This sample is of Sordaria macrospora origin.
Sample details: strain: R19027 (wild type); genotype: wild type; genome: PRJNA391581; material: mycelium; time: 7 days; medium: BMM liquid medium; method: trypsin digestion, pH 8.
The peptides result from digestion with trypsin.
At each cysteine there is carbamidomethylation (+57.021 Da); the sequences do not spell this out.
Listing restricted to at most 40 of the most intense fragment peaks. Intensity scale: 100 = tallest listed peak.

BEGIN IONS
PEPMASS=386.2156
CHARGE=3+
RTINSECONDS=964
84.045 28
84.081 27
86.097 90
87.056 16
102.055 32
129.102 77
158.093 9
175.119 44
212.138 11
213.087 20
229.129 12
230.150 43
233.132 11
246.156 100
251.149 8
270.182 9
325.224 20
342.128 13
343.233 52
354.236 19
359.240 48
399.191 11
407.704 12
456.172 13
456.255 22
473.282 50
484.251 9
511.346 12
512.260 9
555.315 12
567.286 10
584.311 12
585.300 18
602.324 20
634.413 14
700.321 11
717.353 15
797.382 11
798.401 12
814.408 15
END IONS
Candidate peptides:
1. TKIPDENIAR, probability 98%
Modifications: none; Elemental formula: C49H85N15O17; Precursor error: +0.2 ppm; Bond coverage: 8 of 9; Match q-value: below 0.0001; Protein match: Protein kinase domain-containing protein (SMACR_00176, A0A8S9A4I5); Order taken from the database: T1-K2
Labelled peaks: [(84.045, "E-18 immonium"), (84.081, "K-17 immonium"), (86.097, "L/I immonium"), (87.056, "N immonium"), (102.055, "E immonium"), (158.093, "y1-17"), (175.119, "y1"), (212.138, "b2-18"), (213.087, "PD internal"), (229.129, "y2-17"), (230.150, "b2"), (246.156, "y2"), (325.224, "b3-18"), (342.128, "PDE internal"), (343.233, "b3"), (359.240, "y3"), (399.191, "y7-17^2+"), (407.704, "y7^2+"), (456.172, "PDEN internal"), (456.255, "y4-17"), (473.282, "y4"), (555.315, "b5"), (584.311, "y5-18"), (585.300, "y5-17"), (602.324, "y5"), (700.321, "y6-17"), (717.353, "y6"), (797.382, "y7-17"), (798.401, "b7"), (814.408, "y7")]